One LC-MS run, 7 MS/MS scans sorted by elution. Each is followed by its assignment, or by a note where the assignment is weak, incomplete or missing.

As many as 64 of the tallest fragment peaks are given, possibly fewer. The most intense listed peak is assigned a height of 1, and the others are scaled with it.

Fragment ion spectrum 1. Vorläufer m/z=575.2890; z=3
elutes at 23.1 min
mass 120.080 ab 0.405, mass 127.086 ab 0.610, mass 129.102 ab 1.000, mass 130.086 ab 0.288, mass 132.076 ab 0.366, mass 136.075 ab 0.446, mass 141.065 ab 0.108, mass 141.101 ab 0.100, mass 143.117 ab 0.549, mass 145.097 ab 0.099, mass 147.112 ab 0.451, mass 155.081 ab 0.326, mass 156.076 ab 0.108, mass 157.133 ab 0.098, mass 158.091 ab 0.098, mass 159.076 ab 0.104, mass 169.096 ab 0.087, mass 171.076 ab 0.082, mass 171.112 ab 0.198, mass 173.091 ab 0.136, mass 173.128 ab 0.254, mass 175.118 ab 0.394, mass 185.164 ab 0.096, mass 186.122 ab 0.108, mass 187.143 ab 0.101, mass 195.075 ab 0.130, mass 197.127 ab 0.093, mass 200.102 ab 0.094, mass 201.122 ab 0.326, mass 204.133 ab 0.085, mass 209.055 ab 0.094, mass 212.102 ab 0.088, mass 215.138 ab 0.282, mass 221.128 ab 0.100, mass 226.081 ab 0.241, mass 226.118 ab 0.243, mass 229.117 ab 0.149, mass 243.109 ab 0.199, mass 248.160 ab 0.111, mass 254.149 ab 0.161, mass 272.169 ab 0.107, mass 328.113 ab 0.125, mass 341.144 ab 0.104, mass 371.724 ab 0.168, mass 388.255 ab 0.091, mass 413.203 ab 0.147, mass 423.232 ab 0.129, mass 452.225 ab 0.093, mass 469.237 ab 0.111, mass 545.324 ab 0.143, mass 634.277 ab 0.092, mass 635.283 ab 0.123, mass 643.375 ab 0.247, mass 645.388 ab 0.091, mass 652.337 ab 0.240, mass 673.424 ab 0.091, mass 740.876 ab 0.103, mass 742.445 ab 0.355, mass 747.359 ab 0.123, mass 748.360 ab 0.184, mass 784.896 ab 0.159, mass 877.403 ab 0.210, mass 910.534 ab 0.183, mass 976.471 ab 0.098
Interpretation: GPPDDAEGN(deam)VKPSAAGLK [55%]; or GPPDDAEGNVKPSAAGLK isolated at M+1 [5%]
Annotation for the first candidate: {"a2": 127.086, "y1-H2O": 129.102, "y1-NH3": 130.086, "y1": 147.112, "b2": 155.081, "y4": 388.255, "y7": 643.375}

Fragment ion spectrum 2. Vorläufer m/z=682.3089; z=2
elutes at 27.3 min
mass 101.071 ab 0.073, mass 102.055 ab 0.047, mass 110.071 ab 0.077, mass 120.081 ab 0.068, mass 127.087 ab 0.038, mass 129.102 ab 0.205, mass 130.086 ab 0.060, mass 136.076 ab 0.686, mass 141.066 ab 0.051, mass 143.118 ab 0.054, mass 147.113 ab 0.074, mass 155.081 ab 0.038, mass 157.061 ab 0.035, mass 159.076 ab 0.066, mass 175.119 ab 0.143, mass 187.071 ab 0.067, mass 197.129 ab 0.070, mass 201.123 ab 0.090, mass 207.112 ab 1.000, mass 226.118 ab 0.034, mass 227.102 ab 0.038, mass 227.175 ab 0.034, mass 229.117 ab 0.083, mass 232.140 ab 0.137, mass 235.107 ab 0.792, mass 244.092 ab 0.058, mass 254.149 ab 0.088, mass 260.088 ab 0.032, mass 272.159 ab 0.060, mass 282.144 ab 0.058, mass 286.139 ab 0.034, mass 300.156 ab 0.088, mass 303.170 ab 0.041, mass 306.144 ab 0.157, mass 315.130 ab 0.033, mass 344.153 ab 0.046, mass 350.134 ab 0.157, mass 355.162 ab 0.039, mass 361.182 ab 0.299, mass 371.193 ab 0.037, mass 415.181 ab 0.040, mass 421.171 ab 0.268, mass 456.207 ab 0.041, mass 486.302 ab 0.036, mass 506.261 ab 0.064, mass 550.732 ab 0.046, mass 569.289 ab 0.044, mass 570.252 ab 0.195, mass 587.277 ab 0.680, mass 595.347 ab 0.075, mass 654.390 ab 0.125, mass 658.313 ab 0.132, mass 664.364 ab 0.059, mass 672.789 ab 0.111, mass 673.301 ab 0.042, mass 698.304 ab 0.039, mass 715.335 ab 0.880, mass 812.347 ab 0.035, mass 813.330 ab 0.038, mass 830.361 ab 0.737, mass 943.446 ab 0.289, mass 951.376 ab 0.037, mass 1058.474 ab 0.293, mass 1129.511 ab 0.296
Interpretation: AYADIDGAPEE(cam)R [70%]
Annotation: {"immonium E": 102.055, "immonium Y": 136.076, "int(AD-CO)": 159.076, "y1": 175.119, "int(AD)": 187.071, "int(DI-CO)": 201.123, "a2": 207.112, "int(GAP)": 226.118, "int(PE)": 227.102, "int(DI)": 229.117, "b2": 235.107, "int(DGA)": 244.092, "int(IDG)": 286.139, "int(ADI)": 300.156, "b3": 306.144, "y2-NH3": 344.153, "int(YAD)": 350.134, "int(GAPE)": 355.162, "y2": 361.182, "int(ADID)": 415.181, "b4": 421.171, "y4-NH3": 570.252, "y4": 587.277, "y5": 658.313, "prec-H2O^2+": 673.301, "y6-NH3": 698.304, "y6": 715.335, "y7-H2O": 812.347, "y7-NH3": 813.330, "y7": 830.361, "y8": 943.446, "y9": 1058.474, "y10": 1129.511}

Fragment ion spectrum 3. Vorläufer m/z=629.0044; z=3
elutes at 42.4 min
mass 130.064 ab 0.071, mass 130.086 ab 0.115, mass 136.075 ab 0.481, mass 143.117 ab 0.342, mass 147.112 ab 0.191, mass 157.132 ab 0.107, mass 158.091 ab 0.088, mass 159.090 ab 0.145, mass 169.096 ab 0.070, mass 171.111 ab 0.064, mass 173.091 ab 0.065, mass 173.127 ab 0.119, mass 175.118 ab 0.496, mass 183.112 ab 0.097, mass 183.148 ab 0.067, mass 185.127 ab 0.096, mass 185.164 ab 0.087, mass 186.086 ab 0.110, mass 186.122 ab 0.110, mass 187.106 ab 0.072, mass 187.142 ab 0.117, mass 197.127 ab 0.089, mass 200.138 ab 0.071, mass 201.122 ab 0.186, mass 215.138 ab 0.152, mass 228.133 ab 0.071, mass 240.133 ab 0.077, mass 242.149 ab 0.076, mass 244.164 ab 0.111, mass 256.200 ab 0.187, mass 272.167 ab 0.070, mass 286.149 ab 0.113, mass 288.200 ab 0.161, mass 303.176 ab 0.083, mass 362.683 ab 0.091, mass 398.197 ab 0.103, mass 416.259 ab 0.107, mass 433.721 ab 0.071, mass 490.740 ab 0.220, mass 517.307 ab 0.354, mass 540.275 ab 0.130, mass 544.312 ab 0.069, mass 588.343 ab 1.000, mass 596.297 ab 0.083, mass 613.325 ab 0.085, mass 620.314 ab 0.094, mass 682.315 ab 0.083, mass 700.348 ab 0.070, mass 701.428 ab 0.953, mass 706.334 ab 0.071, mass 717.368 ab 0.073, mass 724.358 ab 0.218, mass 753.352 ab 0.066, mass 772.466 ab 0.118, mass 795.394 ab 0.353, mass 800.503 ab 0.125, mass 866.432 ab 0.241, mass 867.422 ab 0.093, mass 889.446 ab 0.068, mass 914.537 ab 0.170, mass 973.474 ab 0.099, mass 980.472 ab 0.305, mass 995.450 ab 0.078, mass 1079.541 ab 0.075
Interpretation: (cam)-IGVMGGEQAANVLATIQR [75%]; or IGVMGGE(cam)QAANVLATIQR [5%]
Annotation for the first candidate: {"a1": 143.117, "y1-NH3": 158.091, "b1": 171.111, "y1": 175.118, "a2": 200.138, "b2": 228.133, "y2-NH3": 286.149, "y2": 303.176, "y3": 416.259, "y4": 517.307, "y5": 588.343, "y6": 701.428, "y8": 914.537}

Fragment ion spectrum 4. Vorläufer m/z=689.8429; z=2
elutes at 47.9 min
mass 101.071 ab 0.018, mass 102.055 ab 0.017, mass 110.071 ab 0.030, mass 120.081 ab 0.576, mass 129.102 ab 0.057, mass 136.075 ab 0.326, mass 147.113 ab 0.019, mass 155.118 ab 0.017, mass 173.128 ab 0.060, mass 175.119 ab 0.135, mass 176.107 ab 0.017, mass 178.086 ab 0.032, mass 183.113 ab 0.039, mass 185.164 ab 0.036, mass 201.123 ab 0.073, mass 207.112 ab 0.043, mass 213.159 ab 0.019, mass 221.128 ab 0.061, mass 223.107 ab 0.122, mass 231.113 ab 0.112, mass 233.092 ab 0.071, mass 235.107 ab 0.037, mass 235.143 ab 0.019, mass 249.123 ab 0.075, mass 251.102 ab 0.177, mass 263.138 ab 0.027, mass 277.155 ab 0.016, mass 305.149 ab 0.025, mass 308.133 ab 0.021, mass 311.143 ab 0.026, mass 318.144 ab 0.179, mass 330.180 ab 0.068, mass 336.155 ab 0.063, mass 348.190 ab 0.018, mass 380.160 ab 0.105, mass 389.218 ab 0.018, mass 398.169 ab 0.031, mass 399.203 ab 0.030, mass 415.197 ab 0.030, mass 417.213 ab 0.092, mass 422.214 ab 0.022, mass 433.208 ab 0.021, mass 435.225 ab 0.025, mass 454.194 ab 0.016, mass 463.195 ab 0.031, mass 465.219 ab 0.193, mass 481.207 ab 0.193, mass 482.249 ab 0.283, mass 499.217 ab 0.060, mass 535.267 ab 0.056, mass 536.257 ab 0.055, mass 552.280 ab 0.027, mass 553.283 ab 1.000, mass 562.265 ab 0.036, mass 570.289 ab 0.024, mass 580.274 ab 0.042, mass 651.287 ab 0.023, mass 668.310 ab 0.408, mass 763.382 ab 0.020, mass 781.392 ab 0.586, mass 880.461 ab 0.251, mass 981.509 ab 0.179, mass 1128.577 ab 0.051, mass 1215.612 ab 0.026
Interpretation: YSFTVIDAP(ox)GHR [40%]; or YSFTVIDAPGH(ox)R [30%]
Annotation for the first candidate: {"immonium H": 110.071, "immonium F": 120.081, "immonium Y": 136.075, "int(TV-CO)": 173.128, "y1": 175.119, "int(TV-H2O)": 183.113, "int(VI-CO)": 185.164, "int(TV)": 201.123, "int(SF-CO)": 207.112, "int(VI)": 213.159, "int(FT-CO)": 221.128, "a2": 223.107, "int(FT-H2O)": 231.113, "b2-H2O": 233.092, "int(SF)": 235.107, "int(FT)": 249.123, "b2": 251.102, "int(P(ox)GH)": 308.133, "int(SFT-H2O)": 318.144, "int(FTV-H2O)": 330.180, "int(SFT)": 336.155, "int(FTV)": 348.190, "b3-H2O": 380.160, "b3": 398.169, "int(SFTV)": 435.225, "y4-NH3": 465.219, "b4-H2O": 481.207, "y4": 482.249, "b4": 499.217, "y5-NH3": 536.257, "y5": 553.283, "b5-H2O": 580.274, "y6-NH3": 651.287, "y6": 668.310, "y7-H2O": 763.382, "y7": 781.392, "y8": 880.461, "y9": 981.509, "y10": 1128.577, "y11": 1215.612}

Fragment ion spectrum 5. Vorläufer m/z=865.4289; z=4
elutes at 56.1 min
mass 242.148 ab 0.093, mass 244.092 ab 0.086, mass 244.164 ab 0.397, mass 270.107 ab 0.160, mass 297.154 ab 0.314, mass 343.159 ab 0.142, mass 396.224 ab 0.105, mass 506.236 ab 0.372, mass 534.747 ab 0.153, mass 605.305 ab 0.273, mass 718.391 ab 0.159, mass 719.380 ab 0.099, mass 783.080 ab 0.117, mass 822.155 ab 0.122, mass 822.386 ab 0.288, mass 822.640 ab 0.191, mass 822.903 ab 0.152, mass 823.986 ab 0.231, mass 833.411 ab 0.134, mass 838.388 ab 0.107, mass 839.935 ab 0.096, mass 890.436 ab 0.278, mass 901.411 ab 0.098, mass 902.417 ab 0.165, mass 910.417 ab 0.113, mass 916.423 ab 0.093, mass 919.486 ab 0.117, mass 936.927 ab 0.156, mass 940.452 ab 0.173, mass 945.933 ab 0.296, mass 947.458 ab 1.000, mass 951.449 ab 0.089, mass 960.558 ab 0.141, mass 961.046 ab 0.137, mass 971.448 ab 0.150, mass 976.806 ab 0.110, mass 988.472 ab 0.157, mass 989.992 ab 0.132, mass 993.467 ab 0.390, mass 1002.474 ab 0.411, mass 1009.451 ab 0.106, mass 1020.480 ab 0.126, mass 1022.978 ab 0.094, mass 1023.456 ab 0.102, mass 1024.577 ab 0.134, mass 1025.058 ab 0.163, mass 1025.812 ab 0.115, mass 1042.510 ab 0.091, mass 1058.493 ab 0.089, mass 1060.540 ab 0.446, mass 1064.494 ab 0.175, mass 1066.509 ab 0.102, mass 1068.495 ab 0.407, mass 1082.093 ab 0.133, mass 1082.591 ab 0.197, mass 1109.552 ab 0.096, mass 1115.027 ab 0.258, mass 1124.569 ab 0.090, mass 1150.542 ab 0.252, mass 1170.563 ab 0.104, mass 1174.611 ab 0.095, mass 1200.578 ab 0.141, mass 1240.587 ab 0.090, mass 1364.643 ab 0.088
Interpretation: AIVDAGFEHPSEVQH(cam)ESIPQAVLGGDIVC(cam)QAK [20%]; or AIVDAGFEHPSEVQHE(cam)SIPQAVLGGDIVC(cam)QAK [10%]
Annotation for the first candidate: {"int(DAG)": 244.092, "int(PQA)": 297.154, "int(VDAG)": 343.159, "int(PQAV)": 396.224, "y4": 506.236, "y5": 605.305, "y6": 718.391, "y14-H2O^2+": 719.380, "y7": 833.411, "y8": 890.436, "b16^2+": 902.417, "b17-H2O^2+": 936.927, "b9": 940.452, "b17^2+": 945.933, "y9": 947.458, "y18^2+": 989.992, "b18-H2O^2+": 993.467, "b18^2+": 1002.474, "y10": 1060.540, "b20^2+": 1115.027, "b21^2+": 1150.542}

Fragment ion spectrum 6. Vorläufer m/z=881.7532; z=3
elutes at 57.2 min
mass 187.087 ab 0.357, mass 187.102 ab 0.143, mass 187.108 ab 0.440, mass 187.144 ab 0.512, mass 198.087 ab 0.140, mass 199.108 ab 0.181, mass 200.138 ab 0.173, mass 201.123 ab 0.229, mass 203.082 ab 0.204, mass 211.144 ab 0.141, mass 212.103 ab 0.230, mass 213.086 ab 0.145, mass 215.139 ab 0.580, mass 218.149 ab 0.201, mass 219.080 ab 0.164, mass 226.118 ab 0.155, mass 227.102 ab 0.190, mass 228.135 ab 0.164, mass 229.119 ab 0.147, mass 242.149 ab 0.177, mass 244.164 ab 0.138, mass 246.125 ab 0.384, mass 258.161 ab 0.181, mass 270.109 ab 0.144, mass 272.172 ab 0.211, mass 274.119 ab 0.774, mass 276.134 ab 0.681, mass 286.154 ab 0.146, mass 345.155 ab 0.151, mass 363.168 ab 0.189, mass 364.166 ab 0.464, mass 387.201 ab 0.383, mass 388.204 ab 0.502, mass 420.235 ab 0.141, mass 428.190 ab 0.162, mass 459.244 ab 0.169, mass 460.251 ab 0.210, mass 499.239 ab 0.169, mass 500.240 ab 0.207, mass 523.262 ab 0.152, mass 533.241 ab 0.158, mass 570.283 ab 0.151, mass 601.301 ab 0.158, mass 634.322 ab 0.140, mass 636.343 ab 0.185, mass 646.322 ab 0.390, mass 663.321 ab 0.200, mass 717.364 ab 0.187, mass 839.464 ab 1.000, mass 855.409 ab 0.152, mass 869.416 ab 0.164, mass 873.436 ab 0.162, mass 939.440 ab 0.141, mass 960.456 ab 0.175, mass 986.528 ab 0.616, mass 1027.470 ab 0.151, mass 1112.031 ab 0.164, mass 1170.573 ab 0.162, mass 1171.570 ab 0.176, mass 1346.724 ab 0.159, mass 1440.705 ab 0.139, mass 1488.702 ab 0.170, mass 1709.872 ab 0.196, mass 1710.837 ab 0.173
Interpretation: AW(ox)M(ox)AAQDQPHENFVFPEEVLPR [35%]
Annotation: {"a2": 246.125, "y2": 272.172, "b2": 274.119, "y7^2+": 420.235, "b4-CH4SO": 428.190, "y7": 839.464, "y8": 986.528, "y11": 1346.724, "y14": 1709.872}

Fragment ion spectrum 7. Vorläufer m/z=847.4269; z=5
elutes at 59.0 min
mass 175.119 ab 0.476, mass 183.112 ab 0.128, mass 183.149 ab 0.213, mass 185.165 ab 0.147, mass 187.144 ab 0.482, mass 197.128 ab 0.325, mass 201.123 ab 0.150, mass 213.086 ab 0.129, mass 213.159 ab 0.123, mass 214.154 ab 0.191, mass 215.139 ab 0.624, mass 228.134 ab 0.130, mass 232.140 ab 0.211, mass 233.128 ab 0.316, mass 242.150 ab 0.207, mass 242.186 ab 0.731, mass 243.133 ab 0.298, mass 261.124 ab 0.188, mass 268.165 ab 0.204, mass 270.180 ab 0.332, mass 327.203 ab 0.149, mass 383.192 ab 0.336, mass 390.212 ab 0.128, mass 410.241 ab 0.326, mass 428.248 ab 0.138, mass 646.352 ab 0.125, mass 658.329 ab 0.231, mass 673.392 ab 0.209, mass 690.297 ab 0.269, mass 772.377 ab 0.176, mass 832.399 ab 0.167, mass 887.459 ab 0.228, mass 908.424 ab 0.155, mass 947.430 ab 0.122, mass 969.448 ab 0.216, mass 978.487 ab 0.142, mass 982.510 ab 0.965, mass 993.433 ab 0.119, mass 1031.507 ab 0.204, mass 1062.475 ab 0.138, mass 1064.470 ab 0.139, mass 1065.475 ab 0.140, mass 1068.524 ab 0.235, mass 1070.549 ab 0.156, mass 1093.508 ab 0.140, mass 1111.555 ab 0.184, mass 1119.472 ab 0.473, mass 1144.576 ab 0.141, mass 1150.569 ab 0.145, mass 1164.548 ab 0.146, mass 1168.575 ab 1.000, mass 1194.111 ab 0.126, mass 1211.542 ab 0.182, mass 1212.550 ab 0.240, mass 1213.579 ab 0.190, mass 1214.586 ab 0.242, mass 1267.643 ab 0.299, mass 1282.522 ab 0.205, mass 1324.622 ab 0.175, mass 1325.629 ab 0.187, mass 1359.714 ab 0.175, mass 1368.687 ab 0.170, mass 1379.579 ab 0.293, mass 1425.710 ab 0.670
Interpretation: no reliable match

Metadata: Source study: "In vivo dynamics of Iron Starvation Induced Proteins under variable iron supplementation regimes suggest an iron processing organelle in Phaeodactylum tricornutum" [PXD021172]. Species: Phaeodactylum tricornutum. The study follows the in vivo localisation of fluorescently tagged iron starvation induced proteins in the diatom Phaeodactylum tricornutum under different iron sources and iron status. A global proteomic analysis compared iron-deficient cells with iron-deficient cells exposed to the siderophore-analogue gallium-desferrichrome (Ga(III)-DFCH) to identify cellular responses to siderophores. Sample details: material: cells. The proteins were cleaved with trypsin. Mass spectrometer: Q Exactive Plus.